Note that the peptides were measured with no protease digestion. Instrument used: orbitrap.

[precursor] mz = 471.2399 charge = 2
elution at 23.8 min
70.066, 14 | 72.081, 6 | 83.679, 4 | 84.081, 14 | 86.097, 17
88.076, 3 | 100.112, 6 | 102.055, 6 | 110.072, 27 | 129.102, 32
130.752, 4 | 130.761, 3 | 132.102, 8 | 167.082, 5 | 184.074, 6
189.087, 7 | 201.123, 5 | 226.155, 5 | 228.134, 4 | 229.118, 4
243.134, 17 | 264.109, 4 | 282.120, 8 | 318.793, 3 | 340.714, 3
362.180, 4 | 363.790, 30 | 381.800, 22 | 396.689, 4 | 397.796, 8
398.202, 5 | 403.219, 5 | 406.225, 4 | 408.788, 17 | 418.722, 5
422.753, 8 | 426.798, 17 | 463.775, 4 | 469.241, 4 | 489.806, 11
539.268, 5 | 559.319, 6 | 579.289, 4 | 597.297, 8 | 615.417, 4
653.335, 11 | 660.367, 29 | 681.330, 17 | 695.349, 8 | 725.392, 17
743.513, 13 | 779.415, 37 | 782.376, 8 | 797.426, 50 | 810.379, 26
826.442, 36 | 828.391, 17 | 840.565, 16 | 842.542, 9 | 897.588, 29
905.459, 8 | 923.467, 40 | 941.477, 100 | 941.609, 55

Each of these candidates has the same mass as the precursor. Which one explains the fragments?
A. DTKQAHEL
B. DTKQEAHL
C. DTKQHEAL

A, peptide DTKQAHEL. Matches among the b and y ions: 8 for A, 6 for B and 6 for C.

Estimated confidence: high, 99%
Marked peaks: 826.442 [y7] | 110.072 [imm. H] | 810.379 [b7] | 86.097 [imm. L/I] | 243.134 [y2-H2O] | 681.330 [b6] | 725.392 [y6] | 84.081 [imm. K-NH3] | 653.335 [a6] | 782.376 [a7] | 597.297 [y5] | 132.102 [y1] | 189.087 [a2] | 102.055 [imm. E] | 398.202 [y3] | 579.289 [y5-H2O] | 469.241 [y4] | 396.689 [b7-H2O^2+]
Probable co-eluting peptide: SGHTRPSSL/2 at m/z 471.24, with 282.120 [b3] | 403.219 [y4] | 539.268 [b5] | 559.319 [y5] | 660.367 [y6] | 797.426 [y7]